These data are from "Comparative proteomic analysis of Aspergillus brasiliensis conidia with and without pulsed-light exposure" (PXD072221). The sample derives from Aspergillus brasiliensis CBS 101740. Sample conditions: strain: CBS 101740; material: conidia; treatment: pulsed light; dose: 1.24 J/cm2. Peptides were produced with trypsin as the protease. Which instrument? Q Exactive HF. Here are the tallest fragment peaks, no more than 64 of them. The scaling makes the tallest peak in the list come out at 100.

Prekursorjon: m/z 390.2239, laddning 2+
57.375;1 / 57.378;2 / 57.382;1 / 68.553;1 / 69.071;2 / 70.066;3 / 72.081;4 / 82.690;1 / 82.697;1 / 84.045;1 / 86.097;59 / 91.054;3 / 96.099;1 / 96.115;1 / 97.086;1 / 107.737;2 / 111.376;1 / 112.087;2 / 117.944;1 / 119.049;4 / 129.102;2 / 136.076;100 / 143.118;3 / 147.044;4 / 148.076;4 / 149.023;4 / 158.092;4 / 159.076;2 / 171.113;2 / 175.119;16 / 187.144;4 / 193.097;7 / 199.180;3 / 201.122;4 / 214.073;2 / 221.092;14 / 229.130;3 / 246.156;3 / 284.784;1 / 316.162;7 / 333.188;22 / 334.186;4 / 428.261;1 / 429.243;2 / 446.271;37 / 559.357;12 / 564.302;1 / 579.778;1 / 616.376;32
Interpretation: YGIISAR (high, 99%)
Calculated mass: 778.4337 Da; Matched intensity: 83%; Cleavages seen: 6 of 6; Protein: Phosphatidylserine decarboxylase (ASPBRDRAFT_49221, A0A1L9U396); Location: 40-46; Taxon: Aspergillus brasiliensis
Ions assigned:
- 86.097: L/I immonium
- 112.087: R-NH3 immonium
- 136.076: Y immonium
- 143.118: int GI-CO
- 158.092: y(1)-NH3
- 159.076: int SA
- 171.113: int GI
- 175.119: y(1)
- 193.097: a(2)
- 201.122: int IS
- 221.092: b(2)
- 229.130: y(2)-NH3
- 246.156: y(2)
- 316.162: b(3)-H2O
- 333.188: y(3)
- 428.261: y(4)-H2O
- 446.271: y(4)
- 559.357: y(5)
- 616.376: y(6)